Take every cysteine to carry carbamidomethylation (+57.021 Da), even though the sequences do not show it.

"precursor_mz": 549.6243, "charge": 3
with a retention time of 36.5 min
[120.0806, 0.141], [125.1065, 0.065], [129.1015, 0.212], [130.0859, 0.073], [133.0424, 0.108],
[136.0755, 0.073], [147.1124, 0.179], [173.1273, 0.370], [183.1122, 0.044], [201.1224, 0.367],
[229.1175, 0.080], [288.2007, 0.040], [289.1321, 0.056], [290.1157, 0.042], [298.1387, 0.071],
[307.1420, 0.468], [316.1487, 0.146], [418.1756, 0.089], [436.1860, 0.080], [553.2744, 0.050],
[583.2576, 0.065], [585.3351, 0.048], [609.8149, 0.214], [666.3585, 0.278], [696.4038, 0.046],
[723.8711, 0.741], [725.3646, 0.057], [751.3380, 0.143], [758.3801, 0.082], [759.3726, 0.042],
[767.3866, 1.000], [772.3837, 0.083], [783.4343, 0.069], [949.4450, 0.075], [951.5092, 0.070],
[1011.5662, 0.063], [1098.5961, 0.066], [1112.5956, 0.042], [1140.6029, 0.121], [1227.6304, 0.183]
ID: LSDIIRPTPAFECK (99%)
Elemental formula: C73H119N19O22S | Calculated mass: 1645.8498 Da | Error: +0.8 ppm | Matched intensity: 83% | Bond coverage: 11 of 13 | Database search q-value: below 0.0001 | Source protein: Rho-associated protein kinase let-502 (let-502, P92199) | Protein positions: 1080-1093 | Species: Caenorhabditis elegans | Order not shown by the fragments: P7-T8, P9-A10
Peak assignments:
120.0806: imm. F
129.1015: y_1-H2O
130.0859: y_1-NH3
133.0424: imm. C(cam)
147.1124: y_1
173.1273: a_2
183.1122: b_2-H2O
201.1224: b_2
229.1175: internal-DI
289.1321: y_2-H2O
290.1157: y_2-NH3
298.1387: b_3-H2O
307.1420: y_2
316.1487: b_3
418.1756: y_3-H2O
436.1860: y_3
553.2744: y_9^2+
583.2576: y_4
609.8149: y_10^2+
666.3585: y_11^2+
723.8711: y_12^2+
751.3380: y_6
758.3801: y_13-H2O^2+
767.3866: y_13^2+
949.4450: y_8

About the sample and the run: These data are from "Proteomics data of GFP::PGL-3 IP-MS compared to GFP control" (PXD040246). Material from Caenorhabditis elegans was analysed. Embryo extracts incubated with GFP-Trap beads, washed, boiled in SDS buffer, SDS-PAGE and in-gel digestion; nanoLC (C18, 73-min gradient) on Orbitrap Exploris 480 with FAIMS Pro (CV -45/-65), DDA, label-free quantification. Experimental condition: material: embryos; treatment: heat stress (26 °C); extract: GFP-Trap immunoprecipitation. Enzyme: trypsin. Spectra were acquired by HCD fragmentation; the instrument was Orbitrap Exploris 480.